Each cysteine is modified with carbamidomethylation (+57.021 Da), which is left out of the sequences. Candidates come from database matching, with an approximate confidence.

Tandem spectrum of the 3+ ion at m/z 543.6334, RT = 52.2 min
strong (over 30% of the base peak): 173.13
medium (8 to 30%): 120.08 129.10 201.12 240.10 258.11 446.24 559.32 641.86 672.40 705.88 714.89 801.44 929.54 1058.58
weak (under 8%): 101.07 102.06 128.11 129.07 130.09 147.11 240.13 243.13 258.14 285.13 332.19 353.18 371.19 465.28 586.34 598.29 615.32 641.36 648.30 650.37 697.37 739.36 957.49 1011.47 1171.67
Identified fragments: 173.13 is a2 | 714.89 is y12(2+) | 705.88 is y12-18(2+) | 129.10 is y1-18 | 201.12 is b2 | 559.32 is y5 | 446.24 is y4 | 801.44 is y7 | 929.54 is y8 | 1058.58 is y9 | 258.11 is int(EQ) | 672.40 is y6 | 240.10 is int(EQ-18) | 641.86 is y11-17(2+) | 1171.67 is y10 | 147.11 is y1 | 332.19 is y3 | 586.34 is y10(2+) | 353.18 is int(IEQ-18) | 641.36 is y11-18(2+) | 102.06 is immonium E | 957.49 is b8 | 243.13 is int(IE) | 465.28 is y8(2+) | 258.14 is y2-17 | 650.37 is y11(2+) | 371.19 is int(IEQ) | 130.09 is y1-17 | 101.07 is immonium Q
First choice: SIEQLEKELLNGQK 99%
Theoretical neutral mass: 1627.8781 Da | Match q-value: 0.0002 | Protein: Glycerol-3-phosphate dehydrogenase [NAD(+)], cytoplasmic (GPD1, P21695) | Position in protein: 283-296 | Species: Homo sapiens | Observed mass: 1627.878 Da

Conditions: The sample derives from Homo sapiens. The sample: material: right atrium biopsy; clinical group: mitral valve regurgitation; fraction: 1. The sample was digested using trypsin. Run on Q Exactive, fragmented with HCD.